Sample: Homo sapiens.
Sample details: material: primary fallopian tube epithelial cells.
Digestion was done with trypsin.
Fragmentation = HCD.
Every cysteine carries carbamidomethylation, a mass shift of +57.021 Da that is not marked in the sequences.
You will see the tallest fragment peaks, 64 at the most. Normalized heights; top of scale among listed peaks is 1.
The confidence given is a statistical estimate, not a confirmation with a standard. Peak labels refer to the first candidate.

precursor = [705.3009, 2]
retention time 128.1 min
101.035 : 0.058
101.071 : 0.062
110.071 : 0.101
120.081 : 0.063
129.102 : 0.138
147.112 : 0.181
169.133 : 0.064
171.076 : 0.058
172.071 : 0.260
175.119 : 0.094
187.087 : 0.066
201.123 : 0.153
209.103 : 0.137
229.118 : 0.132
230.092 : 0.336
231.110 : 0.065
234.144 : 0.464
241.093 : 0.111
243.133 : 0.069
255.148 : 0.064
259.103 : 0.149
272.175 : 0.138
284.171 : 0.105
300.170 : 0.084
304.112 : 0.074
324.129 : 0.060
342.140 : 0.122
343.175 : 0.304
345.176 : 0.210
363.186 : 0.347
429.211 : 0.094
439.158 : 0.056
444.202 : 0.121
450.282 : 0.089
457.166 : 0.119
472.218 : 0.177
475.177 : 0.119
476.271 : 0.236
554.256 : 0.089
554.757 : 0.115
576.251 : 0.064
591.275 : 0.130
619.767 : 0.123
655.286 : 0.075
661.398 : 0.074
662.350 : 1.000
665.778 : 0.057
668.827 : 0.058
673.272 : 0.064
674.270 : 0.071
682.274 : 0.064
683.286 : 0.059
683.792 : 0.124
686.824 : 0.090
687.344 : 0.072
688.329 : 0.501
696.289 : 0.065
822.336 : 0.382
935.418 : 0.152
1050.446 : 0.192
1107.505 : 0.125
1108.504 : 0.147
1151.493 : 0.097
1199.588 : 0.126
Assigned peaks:
  822.336 y(6)
  172.071 b(2)
  1050.446 y(8)
  147.112 y(1)
  935.418 y(7)
  259.103 b(3)
  129.102 y(1)-H2O
  591.275 y(4)
  619.767 y(10)++
  342.140 b(4)-H2O
  444.202 y(3)
  457.166 b(5)-H2O
  475.177 b(5)
  241.093 b(3)-H2O
  284.171 y(2)
  110.071 Imm-H
  1151.493 y(9)
  655.286 y(11)++
  304.112 internal-STD
  231.110 a(3)
  696.289 p-H2O++
  576.251 y(9)++
  120.081 Imm-F
  101.035 b(1)
Sequences that fit: {"[+43.0058]-GASTDICAFCHK": "high, 99%"}
Elemental formula: C57H88N18O20S2
Calculated monoisotopic mass: 1408.5864 Da
Matched intensity: 33%
Cleavages seen: 10 of 11
Source protein: Filamin-binding LIM protein 1 (FBLIM1, Q8WUP2)
Precursor neutral mass: 1408.587 Da
Residues whose order the peaks leave open: C7-A8